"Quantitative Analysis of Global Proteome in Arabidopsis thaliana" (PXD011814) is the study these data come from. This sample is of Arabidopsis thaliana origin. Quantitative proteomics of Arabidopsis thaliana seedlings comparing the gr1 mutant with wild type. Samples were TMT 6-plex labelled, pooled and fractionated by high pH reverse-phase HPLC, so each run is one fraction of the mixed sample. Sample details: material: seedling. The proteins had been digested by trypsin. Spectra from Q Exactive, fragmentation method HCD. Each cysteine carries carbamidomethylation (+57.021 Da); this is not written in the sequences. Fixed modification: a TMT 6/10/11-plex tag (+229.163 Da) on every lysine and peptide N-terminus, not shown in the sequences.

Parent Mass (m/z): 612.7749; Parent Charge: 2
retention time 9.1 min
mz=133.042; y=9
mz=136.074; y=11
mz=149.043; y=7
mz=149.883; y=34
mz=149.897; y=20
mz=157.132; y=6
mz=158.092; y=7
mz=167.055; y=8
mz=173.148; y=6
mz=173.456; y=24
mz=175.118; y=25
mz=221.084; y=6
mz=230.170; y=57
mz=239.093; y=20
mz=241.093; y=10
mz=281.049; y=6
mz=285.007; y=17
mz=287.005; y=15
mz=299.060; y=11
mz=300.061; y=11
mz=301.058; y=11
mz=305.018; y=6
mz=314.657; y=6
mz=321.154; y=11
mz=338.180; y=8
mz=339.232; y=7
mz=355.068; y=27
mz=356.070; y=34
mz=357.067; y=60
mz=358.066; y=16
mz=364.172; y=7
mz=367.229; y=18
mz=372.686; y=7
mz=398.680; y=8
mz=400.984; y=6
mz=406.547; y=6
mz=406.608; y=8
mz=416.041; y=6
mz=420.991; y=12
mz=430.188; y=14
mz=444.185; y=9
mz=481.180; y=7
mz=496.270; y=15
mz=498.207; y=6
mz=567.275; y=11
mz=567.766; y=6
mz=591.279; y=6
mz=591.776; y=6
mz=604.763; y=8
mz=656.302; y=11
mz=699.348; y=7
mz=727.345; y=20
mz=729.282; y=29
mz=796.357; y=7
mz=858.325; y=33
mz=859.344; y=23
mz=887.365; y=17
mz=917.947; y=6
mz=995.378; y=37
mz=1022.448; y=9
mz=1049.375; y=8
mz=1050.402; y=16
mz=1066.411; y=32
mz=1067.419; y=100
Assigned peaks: 230.170 is tag ion, 858.325 is y6, 729.282 is y5, 175.118 is y1, 727.345 is b4, 367.229 is b1, 887.365 is b5, 496.270 is b2, 656.302 is b3, 321.154 is y2-NH3, 136.074 is immonium Y, 133.042 is immonium C(cam), 444.185 is b5(2+), 338.180 is y2, 339.232 is a1, 481.180 is y3-NH3, 364.172 is b4(2+), 158.092 is y1-NH3, 498.207 is y3
Peptide: HECACYR
Estimated confidence: near certain, 99%
Could also be: none in contention
Modified residues: only the fixed ones
Molecular formula: C47[13C]4H78N15[15N]O15S2
Calculated monoisotopic mass: 1223.5379 Da
Intensity explained: 30%
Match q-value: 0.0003
Residues whose order the peaks leave open: none